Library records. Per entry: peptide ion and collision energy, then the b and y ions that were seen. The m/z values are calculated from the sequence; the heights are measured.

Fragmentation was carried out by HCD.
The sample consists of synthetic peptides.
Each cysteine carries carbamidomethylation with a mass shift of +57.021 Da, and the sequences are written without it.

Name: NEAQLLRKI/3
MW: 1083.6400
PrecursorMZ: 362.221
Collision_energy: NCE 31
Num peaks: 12
132.10 16 y1
208.65 4 y3²⁺
244.09 8 b2
260.20 15 y2
265.19 31 y4²⁺
321.74 24 y5²⁺
385.77 12 y6²⁺
416.30 54 y3
421.28 27 y7²⁺
529.38 99 y4
642.47 100 y5
770.52 15 y6

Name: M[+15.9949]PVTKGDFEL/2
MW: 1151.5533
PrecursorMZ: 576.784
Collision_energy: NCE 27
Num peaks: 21
132.10 63 y1
245.10 32 b2
261.14 11 y2
344.16 37 b3
373.18 2 b7²⁺
408.21 6 y3
445.21 9 b4
446.72 12 b8²⁺
454.74 2 y8²⁺
503.27 24 y9²⁺
511.24 100 b9²⁺
573.31 3 b5
580.26 1 y5
630.33 3 b6
708.36 13 y6
745.35 19 b7
809.40 59 y7
892.42 27 b8
908.47 45 y8
1005.53 48 y9
1021.47 40 b9

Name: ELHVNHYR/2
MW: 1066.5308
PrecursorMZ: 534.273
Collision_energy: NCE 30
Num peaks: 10
175.12 12 y1
338.18 6 y2
380.19 31 b3
413.21 100 y6²⁺
469.75 15 y7²⁺
475.24 12 y3
479.26 4 b4
589.28 54 y4
688.35 54 y5
825.41 17 y6

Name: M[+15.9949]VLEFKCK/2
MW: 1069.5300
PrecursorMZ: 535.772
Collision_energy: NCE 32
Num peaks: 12
147.11 37 y1
247.11 31 b2
307.14 32 y2
360.20 23 b3
412.72 12 y6²⁺
435.24 13 y3
462.25 3 y7²⁺
489.24 7 b4
582.31 25 y4
711.35 39 y5
824.43 100 y6
923.50 8 y7

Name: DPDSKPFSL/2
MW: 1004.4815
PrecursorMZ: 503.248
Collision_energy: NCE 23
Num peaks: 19
132.10 30 y1
213.09 34 b2
219.13 39 y2
328.11 31 b3
366.20 2 y3
394.18 3 b7²⁺
397.21 3 y7²⁺
415.15 13 b4
437.70 18 b8²⁺
445.73 100 y8²⁺
463.26 27 y4
543.24 9 b5
591.35 19 y5
640.29 1 b6
678.38 40 y6
787.36 22 b7
793.41 73 y7
874.39 27 b8
890.46 2 y8

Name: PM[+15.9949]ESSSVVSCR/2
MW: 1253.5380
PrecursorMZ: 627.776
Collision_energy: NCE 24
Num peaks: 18
175.12 3 y1
245.10 68 b2
335.15 5 y2
374.14 30 b3
422.18 36 y3
461.17 16 b4
521.25 33 y4
548.20 6 b5
579.25 27 y10²⁺
620.32 14 y5
635.23 4 b6
707.35 23 y6
734.30 6 b7
794.38 30 y7
833.37 12 b8
881.41 46 y8
1010.46 100 y9
1157.49 12 y10